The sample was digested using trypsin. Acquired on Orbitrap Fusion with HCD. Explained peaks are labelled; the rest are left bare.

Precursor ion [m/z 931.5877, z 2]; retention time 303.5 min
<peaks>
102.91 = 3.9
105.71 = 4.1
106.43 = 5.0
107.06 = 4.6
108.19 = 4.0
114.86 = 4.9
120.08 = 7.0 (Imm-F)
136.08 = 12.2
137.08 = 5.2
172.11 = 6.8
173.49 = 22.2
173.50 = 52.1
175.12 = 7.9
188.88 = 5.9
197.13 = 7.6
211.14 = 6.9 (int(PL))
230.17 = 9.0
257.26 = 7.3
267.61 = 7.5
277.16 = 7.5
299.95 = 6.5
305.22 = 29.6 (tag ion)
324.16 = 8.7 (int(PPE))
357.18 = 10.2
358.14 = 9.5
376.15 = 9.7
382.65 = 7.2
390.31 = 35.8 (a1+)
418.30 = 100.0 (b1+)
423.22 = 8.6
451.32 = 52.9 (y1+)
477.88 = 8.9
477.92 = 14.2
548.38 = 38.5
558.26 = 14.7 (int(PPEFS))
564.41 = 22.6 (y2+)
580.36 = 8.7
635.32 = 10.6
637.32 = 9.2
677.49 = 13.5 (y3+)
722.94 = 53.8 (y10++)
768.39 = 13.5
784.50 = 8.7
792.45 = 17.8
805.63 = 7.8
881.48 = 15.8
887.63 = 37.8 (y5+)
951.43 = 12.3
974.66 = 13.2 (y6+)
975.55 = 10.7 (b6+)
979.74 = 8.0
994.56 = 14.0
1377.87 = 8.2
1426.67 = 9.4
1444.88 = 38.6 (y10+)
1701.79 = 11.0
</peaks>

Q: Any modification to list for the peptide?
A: Yes, report a TMTpro tag on the N-terminus and a TMTpro tag on K11.

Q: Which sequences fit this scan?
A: [+304.2071]-LPPEFSPLIIK[+304.2071]
Match confidence: secure, 99%

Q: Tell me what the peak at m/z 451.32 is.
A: At m/z 451.32 the ion is y1+, which denotes the last residue (K), charge 1+.

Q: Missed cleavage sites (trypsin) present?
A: No, none.